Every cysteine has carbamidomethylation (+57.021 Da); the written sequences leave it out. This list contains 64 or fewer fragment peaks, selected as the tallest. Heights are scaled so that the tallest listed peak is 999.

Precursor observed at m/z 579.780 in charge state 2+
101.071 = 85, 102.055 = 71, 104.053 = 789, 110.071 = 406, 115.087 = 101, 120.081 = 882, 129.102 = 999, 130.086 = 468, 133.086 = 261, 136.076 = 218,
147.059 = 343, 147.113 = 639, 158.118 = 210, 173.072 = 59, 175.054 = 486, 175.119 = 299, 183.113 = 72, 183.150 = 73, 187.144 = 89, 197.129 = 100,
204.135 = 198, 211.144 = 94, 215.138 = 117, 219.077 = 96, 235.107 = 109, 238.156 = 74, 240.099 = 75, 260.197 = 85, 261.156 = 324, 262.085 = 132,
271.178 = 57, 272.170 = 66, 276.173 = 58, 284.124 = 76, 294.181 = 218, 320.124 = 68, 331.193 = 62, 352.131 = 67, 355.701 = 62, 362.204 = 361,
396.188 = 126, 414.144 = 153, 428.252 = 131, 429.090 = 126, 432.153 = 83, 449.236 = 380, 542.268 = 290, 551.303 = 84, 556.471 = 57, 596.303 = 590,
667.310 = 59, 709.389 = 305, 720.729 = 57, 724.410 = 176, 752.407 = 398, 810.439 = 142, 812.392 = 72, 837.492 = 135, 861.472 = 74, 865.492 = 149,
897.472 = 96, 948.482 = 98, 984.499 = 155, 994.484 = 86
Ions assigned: y1 = 147.113, y2 = 204.135, y3 = 261.156, y4 = 362.204, y5 = 449.236, y6 = 596.303, y7 = 709.389, y8 = 810.439, y9 = 897.472, y10 = 984.499, b1 = 175.054, b2 = 262.085, y1-H2O = 129.102, y1-NH3 = 130.086, b4-H2O = 432.153, a1 = 147.059, int TI-CO = 187.144, int TI-H2O = 197.129, int TI = 215.138, int FS = 235.107, Imm-M = 104.053, Imm-F = 120.081
Sequence: [Carbamyl]-MSSTIFSTGGK
Confidence: 0.99
Modifications: carbamylation on the N-terminus | Monoisotopic mass: 1157.5387 Da | Matched intensity: 60% | From protein: Serine/threonine-protein kinase PAK 2 (PAK2, Q13177) | Species: Homo sapiens | Measured neutral mass: 1157.545 Da

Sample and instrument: Species of origin: Homo sapiens. Experimental condition: clinical group: histologically normal; time: adult; material: CD4+ T cells; extract: basic reversed-phase peptide fractionation; method: basic reversed-phase fractionation, LTQ Orbitrap Velos; fraction: 23. Protease for the digest: trypsin. Acquired with HCD fragmentation.